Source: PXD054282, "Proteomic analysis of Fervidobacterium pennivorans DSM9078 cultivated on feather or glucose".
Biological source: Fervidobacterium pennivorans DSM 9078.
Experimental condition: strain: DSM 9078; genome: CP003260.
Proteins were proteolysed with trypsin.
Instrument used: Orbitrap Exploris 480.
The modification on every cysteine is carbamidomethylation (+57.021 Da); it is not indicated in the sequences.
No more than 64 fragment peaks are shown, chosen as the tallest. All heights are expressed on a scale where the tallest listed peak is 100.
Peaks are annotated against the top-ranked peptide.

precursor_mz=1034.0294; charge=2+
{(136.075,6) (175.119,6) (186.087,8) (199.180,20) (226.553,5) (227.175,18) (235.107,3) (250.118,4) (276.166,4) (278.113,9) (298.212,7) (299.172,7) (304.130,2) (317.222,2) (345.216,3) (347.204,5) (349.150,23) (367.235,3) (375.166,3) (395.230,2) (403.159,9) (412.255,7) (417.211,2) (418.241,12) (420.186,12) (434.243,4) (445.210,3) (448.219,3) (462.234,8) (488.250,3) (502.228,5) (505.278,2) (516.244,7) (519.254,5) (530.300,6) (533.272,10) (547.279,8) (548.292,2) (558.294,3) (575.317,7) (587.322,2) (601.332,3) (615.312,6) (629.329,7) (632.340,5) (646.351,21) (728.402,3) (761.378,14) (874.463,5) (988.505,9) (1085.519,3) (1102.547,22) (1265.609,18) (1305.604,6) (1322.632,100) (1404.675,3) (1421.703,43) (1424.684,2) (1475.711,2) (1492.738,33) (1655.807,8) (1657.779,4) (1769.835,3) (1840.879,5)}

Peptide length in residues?
A total of 19 residues.

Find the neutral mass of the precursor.
2066.044 Da, where the mass equals 2 times (m/z − 1.00728).

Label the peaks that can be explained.
175.12 y1 +R | 276.17 y2 +T | 347.20 y3 +A | 418.24 y4 +A | 547.28 y5 +E | 761.38 y7 +DV | 874.46 y8 +I | 988.51 y9 +N | 1102.55 y10 +N | 1265.61 y11 +Y | 1322.63 y12 +G | 1492.74 y14 +AV | 1655.81 y15 +Y | 1769.84 y16 +N | 1840.88 y17 +A | 227.18 b2 +II | 298.21 b3 +A | 412.26 b4 +N | 575.32 b5 +Y | 646.35 b6 +A | 1421.70 b13 | 1085.52 y10-17 | 1305.60 y12-17 | 1475.71 y14-17 | 395.23 b4-17 | 558.29 b5-17 | 629.33 b6-17 | 728.40 b7-17 | 1404.68 b13-17 | 199.18 a2 | 186.09 AN internal | 235.11 YA internal | 250.12 NY-28 internal | 278.11 NY internal | 299.17 IAN internal | 349.15 ANY internal | 420.19 ANYA internal | 448.22 NYAV internal | 462.23 IANY internal | 136.08 immonium Y

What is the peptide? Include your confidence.
IIANYAVGYNNIDVEAATR (0.99)

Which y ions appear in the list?
y1, y2, y3, y4, y5, y7, y8, y9, y10, y11, y12, y14, y15, y16 and y17.

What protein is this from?
Lactate dehydrogenase-like oxidoreductase (Ferpe_0663, H9UB98), residues 73 to 91.

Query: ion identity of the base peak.
m/z 1322.632 represents y12, namely the last 12 residues (GYNNIDVEAATR), charge 1+.